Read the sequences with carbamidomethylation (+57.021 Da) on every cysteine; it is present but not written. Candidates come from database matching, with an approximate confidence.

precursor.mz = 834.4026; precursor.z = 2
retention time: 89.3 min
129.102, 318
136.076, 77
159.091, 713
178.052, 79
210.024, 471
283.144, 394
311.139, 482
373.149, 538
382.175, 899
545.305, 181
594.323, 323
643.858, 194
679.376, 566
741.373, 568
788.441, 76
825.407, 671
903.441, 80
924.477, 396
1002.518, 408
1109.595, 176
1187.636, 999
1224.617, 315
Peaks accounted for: 825.407 -> y8, 924.477 -> y9 +V, 1109.595 -> y11 +GK, 1224.617 -> y12 +D, 741.373 -> y14^2 +WA, 373.149 -> b3 +ADW, 129.102 -> y1-H2O, 136.076 -> Imm-Y, 159.091 -> Imm-W
Best candidate: ADWADGKVTAGYQSAK
Estimated probability: 0.90
Modifications: none; Molecular formula: C73H110N20O25; Theoretical neutral mass: 1666.7951 Da; Precursor mass error: -2.7 ppm; Bond coverage: 6 of 15; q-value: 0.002; Source protein: PKHD-type hydroxylase PP_0862 (PP_0862, Q88PI8); Residues: 24-39; Measured neutral mass: 1666.791 Da; Order not shown by the fragments: A1-D2, G6-K7, T9-K16

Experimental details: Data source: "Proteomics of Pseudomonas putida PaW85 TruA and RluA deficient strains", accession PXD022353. In terms of species, the sample is from Pseudomonas putida KT2440. Sample details: strain: PaW85 (KT2440 isogenic); material: whole cells; genotype: truA deletion; medium: M9 glucose + casamino acids; time: mid-log phase. Digest: trypsin. MS/MS acquired on LTQ Orbitrap XL.